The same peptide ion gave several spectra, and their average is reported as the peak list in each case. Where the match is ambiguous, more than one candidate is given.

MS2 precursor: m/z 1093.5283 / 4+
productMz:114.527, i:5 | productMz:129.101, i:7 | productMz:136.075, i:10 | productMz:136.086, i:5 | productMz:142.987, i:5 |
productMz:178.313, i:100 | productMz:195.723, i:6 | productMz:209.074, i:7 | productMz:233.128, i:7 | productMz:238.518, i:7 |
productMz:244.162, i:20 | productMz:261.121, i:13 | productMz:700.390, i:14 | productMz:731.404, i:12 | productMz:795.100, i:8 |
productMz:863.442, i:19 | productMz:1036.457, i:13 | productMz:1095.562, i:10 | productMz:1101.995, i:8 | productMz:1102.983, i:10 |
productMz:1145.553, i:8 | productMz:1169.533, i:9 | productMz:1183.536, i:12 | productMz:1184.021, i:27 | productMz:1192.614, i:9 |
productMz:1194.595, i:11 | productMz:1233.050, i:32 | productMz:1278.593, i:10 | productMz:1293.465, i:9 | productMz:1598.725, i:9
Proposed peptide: ALSQFMLDLHTEQHGYSEN(+0.98)YVPYLVNQDTLYGTGQLPK, low
Matched peaks:
productMz:114.527, i:5, id:? | productMz:129.101, i:7, id:y1-H2O+ | productMz:136.075, i:10, id:imm Y | productMz:136.086, i:5, id:? | productMz:142.987, i:5, id:? |
productMz:178.313, i:100, id:? | productMz:195.723, i:6, id:? | productMz:209.074, i:7, id:? | productMz:233.128, i:7, id:? | productMz:238.518, i:7, id:? |
productMz:244.162, i:20, id:y2+ | productMz:261.121, i:13, id:? | productMz:700.390, i:14, id:y7+ | productMz:731.404, i:12, id:? | productMz:795.100, i:8, id:? |
productMz:863.442, i:19, id:y8+ | productMz:1036.457, i:13, id:? | productMz:1095.562, i:10, id:? | productMz:1101.995, i:8, id:b19++ | productMz:1102.983, i:10, id:? |
productMz:1145.553, i:8, id:? | productMz:1169.533, i:9, id:? | productMz:1183.536, i:12, id:b20++ | productMz:1184.021, i:27, id:b20++ iso1 | productMz:1192.614, i:9, id:y11+ |
productMz:1194.595, i:11, id:? | productMz:1233.050, i:32, id:b21++ | productMz:1278.593, i:10, id:? | productMz:1293.465, i:9, id:? | productMz:1598.725, i:9, id:?

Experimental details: Species: Escherichia coli. Fragmentation = HCD.